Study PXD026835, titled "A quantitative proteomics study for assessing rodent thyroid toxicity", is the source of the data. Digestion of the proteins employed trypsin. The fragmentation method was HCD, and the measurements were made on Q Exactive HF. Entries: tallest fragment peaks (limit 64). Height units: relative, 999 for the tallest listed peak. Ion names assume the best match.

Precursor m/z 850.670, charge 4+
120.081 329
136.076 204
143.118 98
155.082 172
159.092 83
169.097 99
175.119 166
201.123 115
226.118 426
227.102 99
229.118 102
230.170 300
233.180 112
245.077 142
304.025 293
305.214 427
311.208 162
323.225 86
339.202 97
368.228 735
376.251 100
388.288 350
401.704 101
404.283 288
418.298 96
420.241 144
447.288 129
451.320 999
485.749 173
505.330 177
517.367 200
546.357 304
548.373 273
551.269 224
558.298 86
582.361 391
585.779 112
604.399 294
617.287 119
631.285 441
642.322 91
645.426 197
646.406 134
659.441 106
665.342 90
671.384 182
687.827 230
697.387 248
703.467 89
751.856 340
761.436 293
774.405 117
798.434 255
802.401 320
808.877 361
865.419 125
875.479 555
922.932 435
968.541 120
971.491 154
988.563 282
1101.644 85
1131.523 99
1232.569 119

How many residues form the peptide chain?
25 residues long.

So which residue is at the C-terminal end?
The residue is lysine (K).

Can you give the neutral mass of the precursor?
A neutral mass of 3398.651 Da follows from (m/z − 1.00728) × 4.

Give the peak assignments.
y(1) +K(tmtpro): 451.32
y(2) +M: 582.36
y(3) +D: 697.39
y(4) +T: 798.43
y(6) +GL: 968.54
b(1) +(tmtpro)-D: 420.24
b(4) +GTS: 665.34
b(5) +H: 802.40
b(5)++: 401.70
b(7)++ +PA: 485.75
b(8)++ +M: 551.27
b(9)++ +C(cam): 631.29
b(10)++ +L: 687.83
b(11)++ +Q: 751.86
b(12)++ +N: 808.88
b(13)++ +I: 865.42
b(14)++ +D: 922.93
a(5): 774.41
whole tag: 305.21

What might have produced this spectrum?
(tmtpro)-DGTSHPAMC(cam)LQNIDMLDEVGLTDMK(tmtpro)
Probability correct: 99%

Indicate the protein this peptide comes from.
Acylcarnitine hydrolase (Ces2c, O70631), residues 89 to 113; it is shared, with other genes numbering 1.